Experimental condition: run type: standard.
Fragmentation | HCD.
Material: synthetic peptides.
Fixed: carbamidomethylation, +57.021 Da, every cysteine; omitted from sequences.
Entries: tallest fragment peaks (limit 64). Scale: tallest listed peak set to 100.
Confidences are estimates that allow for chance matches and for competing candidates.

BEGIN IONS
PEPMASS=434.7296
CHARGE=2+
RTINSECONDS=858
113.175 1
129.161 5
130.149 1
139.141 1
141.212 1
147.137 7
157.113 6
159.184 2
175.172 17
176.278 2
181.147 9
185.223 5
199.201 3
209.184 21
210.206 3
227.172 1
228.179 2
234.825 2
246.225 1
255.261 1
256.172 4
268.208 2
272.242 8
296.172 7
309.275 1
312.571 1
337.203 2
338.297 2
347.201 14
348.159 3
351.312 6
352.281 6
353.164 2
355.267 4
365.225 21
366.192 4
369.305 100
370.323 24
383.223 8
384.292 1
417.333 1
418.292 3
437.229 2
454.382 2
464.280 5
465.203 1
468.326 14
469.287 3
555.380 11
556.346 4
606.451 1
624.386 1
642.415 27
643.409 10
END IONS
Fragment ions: none made
Peptide call: EPSSVPPR, probability 0.60; or none of these, probability 0.40
Precursor neutral mass: 867.445 Da